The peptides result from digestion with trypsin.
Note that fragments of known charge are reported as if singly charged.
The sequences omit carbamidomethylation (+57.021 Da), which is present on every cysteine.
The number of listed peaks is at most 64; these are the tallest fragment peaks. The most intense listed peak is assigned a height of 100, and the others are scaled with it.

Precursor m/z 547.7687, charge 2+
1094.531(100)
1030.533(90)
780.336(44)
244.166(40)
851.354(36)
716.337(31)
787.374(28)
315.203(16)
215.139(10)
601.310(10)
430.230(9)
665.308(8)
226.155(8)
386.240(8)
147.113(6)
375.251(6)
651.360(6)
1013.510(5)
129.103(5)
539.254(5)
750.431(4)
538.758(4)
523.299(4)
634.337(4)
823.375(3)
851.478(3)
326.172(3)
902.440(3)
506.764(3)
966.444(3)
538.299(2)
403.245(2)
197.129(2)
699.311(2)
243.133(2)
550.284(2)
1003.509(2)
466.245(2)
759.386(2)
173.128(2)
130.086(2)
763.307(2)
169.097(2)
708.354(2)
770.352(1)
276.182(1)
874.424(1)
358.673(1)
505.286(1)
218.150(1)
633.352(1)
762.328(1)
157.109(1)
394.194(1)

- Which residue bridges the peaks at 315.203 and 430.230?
  The gap comes to 115.027. The residue that fits is aspartate (D), residue mass 115.027.

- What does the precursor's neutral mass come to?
  M = (m/z − 1.00728) × 2 = 1093.523 Da.

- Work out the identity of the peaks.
  147.113	y1
244.166	y2
315.203	y3
430.230	y4
403.245	b3
550.284	b4
665.308	b5
780.336	b6
129.103	y1-H2O
130.086	y1-NH3
226.155	y2-H2O
601.310	b5-CH4SO
716.337	b6-CH4SO
762.328	b6-H2O
763.307	b6-NH3
787.374	b7-CH4SO
276.182	a2
375.251	a3
538.758	p-H2O++
539.254	p-NH3++
1094.531	p

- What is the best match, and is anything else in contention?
  RFVM[Oxidation]DDAPK
Estimated probability: 0.99

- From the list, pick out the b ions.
  b3, b4, b5 and b6.